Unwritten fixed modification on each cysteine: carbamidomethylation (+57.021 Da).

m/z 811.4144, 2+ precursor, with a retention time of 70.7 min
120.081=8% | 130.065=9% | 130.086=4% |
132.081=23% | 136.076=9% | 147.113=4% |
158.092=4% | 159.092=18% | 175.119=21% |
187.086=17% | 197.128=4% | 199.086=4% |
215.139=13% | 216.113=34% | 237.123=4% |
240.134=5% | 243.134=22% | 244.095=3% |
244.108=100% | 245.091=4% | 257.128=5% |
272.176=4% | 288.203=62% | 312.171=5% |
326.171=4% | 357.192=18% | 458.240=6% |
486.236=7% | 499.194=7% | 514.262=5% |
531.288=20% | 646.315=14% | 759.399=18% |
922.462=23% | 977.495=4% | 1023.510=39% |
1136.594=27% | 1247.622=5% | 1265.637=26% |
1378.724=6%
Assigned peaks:
y1 175.119
y2 288.203
y4 531.288
y5 646.315
y6 759.399
y7 922.462
y8 1023.510
y9 1136.594
y10 1265.637
y11 1378.724
b2 244.108
b3 357.192
b4 486.236
y1-NH3 158.092
y4-NH3 514.262
y10-H2O 1247.622
a2 216.113
a4 458.240
LT-H2O internal 197.128
LT internal 215.139
IE internal 243.134
DQ internal 244.095
immonium Y 136.076
immonium W 159.092
Interpretation: GWIELTYLDQDLR
Chance of being right: 0.99
PTMs: none
Molecular formula: C74H112N18O23
Calculated mass: 1620.8148 Da
Cleavages seen: 10 of 12
From protein: Plastid lipid-associated protein/fibrillin conserved domain-containing protein (Synpcc7942_0154, Q31RY3)
Precursor neutral mass: 1620.814 Da

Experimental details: Taxonomy: Synechococcus elongatus PCC 7942 = FACHB-805. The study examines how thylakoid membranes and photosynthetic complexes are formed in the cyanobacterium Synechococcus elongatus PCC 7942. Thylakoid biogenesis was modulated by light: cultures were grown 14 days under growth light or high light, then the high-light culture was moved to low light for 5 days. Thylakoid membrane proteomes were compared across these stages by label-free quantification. The proteins were cleaved with trypsin. These spectra were measured on Q Exactive.